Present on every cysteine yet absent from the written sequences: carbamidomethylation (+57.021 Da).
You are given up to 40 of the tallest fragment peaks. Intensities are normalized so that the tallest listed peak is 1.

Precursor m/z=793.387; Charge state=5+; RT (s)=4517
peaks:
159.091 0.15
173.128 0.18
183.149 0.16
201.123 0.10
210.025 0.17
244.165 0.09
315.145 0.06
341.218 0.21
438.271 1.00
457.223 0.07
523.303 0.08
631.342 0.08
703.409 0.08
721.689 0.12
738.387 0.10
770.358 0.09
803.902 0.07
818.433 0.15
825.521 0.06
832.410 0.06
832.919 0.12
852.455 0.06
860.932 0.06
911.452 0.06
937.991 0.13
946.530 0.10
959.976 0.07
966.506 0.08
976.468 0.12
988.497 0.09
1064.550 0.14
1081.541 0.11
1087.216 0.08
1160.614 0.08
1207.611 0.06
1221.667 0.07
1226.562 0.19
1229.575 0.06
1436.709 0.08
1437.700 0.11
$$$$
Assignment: GDSPASSTPIYVSH(+15.99)KTDVEGPTNMDVTDVKDNTITVR
Posterior probability: 40%
Other possibilities: GDSPASSTPIYVSHKTDVEGPTNM(+15.99)DVTDVKDNTITVR (20%); GDSP(+15.99)ASSTPIYVSHKTDVEGPTNMDVTDVKDNTITVR (15%); GDSPASSTP(+15.99)IYVSHKTDVEGPTNMDVTDVKDNTITVR (15%)
These differ only in where the modification sits.
Measured neutral mass: 3961.899 Da
Ions assigned (top candidate):
ion	m/z
y6	703.409
y7	818.433
y8	946.530
y9 2+	523.303
y10	1160.614
y11 2+	631.342
y13 2+	738.387
y14 2+	803.902
y15 2+	860.932
y16 2+	911.452
y17 2+	959.976
y18 2+	988.497

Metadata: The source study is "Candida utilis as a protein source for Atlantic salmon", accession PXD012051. Source species: Salmo salar. The sample: material: blood plasma. Proteolysis was carried out with trypsin. Which instrument? Q Exactive.